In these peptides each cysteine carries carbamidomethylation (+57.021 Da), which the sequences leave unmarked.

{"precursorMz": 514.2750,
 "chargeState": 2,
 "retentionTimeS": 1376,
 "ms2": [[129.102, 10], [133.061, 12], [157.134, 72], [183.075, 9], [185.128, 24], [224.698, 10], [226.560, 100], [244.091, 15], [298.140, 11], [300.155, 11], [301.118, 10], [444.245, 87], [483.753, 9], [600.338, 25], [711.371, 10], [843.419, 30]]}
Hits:
#1 ALDQGVPAEK (90%)
Mass error: +0.8 ppm
Intensity explained: 66%
Bonds covered: 4 of 9
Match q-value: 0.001
Neutral mass: 1026.535 Da
What each peak is: 444.245: y4, 600.338: y6, 843.419: y8, 185.128: b2, 300.155: b3, 129.102: y1-H2O, 711.371: y7-NH3, 157.134: a2, 244.091: int(DQ), 298.140: int(PAE)

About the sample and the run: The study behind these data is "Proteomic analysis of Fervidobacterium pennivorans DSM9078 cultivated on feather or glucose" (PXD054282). Sampled organism(s): Fervidobacterium pennivorans DSM 9078. Sample conditions: strain: DSM 9078; genome: CP003260. Digestion: trypsin. The instrument used was Orbitrap Exploris 480.